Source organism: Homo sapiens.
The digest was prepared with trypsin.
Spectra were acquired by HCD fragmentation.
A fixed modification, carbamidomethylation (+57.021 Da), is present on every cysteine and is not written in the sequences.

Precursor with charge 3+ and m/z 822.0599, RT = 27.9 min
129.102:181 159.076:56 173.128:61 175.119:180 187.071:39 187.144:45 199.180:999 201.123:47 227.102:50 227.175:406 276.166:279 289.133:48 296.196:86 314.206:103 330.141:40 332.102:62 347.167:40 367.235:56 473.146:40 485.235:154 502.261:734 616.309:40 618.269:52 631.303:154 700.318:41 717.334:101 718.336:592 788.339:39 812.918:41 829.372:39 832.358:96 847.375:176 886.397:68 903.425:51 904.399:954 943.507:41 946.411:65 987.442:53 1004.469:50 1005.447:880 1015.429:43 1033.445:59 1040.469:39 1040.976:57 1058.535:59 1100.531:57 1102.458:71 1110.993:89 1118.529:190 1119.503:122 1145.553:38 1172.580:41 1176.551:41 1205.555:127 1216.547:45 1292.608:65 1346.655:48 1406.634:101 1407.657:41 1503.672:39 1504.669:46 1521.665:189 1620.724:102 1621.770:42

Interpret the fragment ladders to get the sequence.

At charge 3+, a precursor m/z of 822.0599 gives a neutral mass of 2463.158 Da.

The y-ion series, read from the C-terminus, with a start of 19.018 (water plus a proton):
y1 175.119: +156.101 = R
y2 276.166: +101.047 = T
y4 502.261: +226.095 = a gap that could be E + P
y5 631.303: +129.042 = E
y6 718.336: +87.033 = S
y7 847.375: +129.039 = E
y8 904.399: +57.024 = G
y9 1005.447: +101.048 = T
y10 1118.529: +113.082 = L/I
y11 1205.555: +87.026 = S
y13 1406.634: +201.079 = a gap that could be N + S
y14 1521.665: +115.031 = D
y15 1620.724: +99.059 = V
Gap from the last y ion to MH+: 843.44 = a stretch of undetermined residues

b series, N-terminal end first, starting from the mass of a proton (1.007):
b2 227.175: +226.168 = a mass that would fit L/I + L/I
b3 314.206: +87.031 = S
b? 943.507: +629.301 = a stretch of undetermined residues
b? 1058.535: +115.028 = D
b? 1172.580: +114.045 = N

Between the cleavages of b 314.206 and y 1620.724, by the precursor mass: 530.24 = a stretch of undetermined residues
Between the cleavages of b 1172.580 and y 1205.555, by the precursor mass: 87.04 = S

Sequence with mass gaps: <226.168>S<530.24>VDNSSLTGESE<226.095>TR. L = Leu or Ile.

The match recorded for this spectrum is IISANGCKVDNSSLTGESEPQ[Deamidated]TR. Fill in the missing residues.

II weighs 226.168, for the gap of 226.168.
ANGC[Carbamidomethyl]K weighs 530.227, for the gap of 530.24.
PQ[Deamidated] weighs 226.095, for the gap of 226.095.
Total: 2463.155 Da calculated, 2463.158 Da from the precursor.

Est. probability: 99%
What each peak is: {"SA internal": 159.076, "IS-CO internal": 173.128, "y(1)": 175.119, "GE internal": 187.071, "a(2)": 199.180, "IS internal": 201.123, "EP internal": 227.102, "b(2)": 227.175, "y(2)": 276.166, "CK internal": 289.133, "b(3)-H2O": 296.196, "b(3)": 314.206, "SANG internal": 330.141, "NGC internal": 332.102, "b(4)-H2O": 367.235, "y(4)-NH3": 485.235, "y(4)": 502.261, "y(5)": 631.303, "y(6)-H2O": 700.318, "y(6)": 718.336, "y(7)-H2O": 829.372, "y(7)": 847.375, "y(8)-H2O": 886.397, "y(8)": 904.399, "b(9)": 943.507, "y(17)-NH3++": 946.411, "y(9)-H2O": 987.442, "y(9)": 1005.447, "y(19)++": 1040.469, "y(19)++ isotope": 1040.976, "b(10)": 1058.535, "y(10)-H2O": 1100.531, "y(21)-NH3++": 1110.993, "y(10)": 1118.529, "y(21)++": 1119.503, "b(11)": 1172.580, "y(11)": 1205.555, "y(12)": 1292.608, "y(13)": 1406.634, "y(14)-H2O": 1503.672, "y(14)-H2O isotope": 1504.669, "y(14)": 1521.665, "y(15)": 1620.724}